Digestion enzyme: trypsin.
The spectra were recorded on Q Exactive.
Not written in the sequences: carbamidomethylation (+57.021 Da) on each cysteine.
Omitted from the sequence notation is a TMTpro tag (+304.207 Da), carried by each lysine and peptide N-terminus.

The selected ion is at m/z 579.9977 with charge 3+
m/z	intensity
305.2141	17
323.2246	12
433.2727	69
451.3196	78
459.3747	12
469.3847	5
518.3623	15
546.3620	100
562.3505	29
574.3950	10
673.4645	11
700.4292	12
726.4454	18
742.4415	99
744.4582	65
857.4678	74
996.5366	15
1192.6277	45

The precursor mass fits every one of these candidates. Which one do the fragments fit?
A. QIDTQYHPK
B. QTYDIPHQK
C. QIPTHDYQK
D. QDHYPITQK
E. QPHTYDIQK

(C)
A count of matched b and y ions gives 4 for A, 2 for B, 8 for C, 2 for D and 2 for E.

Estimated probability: 0.99
Peak identities: 305.2141 tag ion, 433.2727 b1, 451.3196 y1, 518.3623 a2, 546.3620 b2, 562.3505 y2-NH3, 726.4454 b4-H2O, 742.4415 y3, 744.4582 b4, 857.4678 y4, 996.5366 b6, 1192.6277 y7